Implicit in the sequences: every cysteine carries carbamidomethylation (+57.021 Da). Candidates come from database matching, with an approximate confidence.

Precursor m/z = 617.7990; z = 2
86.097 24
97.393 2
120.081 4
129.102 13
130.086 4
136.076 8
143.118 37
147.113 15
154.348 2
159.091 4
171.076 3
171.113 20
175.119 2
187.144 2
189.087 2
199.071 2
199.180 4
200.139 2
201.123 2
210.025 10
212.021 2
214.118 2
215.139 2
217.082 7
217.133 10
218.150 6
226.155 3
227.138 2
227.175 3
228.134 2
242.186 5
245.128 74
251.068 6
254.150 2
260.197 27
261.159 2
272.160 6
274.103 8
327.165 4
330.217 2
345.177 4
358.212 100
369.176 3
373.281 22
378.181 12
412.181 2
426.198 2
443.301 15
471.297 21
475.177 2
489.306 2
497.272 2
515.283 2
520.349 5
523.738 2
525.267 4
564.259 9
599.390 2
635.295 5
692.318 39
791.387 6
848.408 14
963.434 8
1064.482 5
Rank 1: GLTDGVGAWCAK (confidence 99%)
Theoretical neutral mass: 1233.5812 Da | Mass error: +1.8 ppm | Explained intensity: 41% | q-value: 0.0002 | Taxon: Porites lobata | Measured neutral mass: 1233.583 Da | Order not fixed by the main ion series: G1-L2
Labelled peaks: 147.113 = y1 +K, 218.150 = y2 +A, 378.181 = y3 +C, 564.259 = y4 +W, 635.295 = y5 +A, 692.318 = y6 +G, 791.387 = y7 +V, 848.408 = y8 +G, 963.434 = y9 +D, 1064.482 = y10 +T, 171.113 = b2 +GL, 272.160 = b3 +T, 129.102 = y1-18, 130.086 = y1-17, 200.139 = y2-18, 201.123 = y2-17, 523.738 = y10-18^2, 254.150 = b3-18, 369.176 = b4-18, 426.198 = b5-18, 525.267 = b6-18, 143.118 = a2, 214.118 = internal GVG, 228.134 = internal VGA, 274.103 = internal TDG, 475.177 = internal GAWC, 86.097 = imm L/I, 159.091 = imm W

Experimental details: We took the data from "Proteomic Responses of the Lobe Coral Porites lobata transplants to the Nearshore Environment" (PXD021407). The sample is from Porites lobata. Coral host S9 fraction in 6 M urea, centrifuged to remove zooxanthellae; reduced, alkylated, trypsin-digested; nanoLC C18 (5-35% acetonitrile, 90 min) on Q Exactive, top-20 DDA, triplicate injections, QC every 5th injection. Experimental condition: material: coral fragment; extract: host S9 post-mitochondrial protein fraction, tryptic digest. Proteolysis was carried out with trypsin. Mass spectrometer: Q Exactive. Fragmentation method: HCD.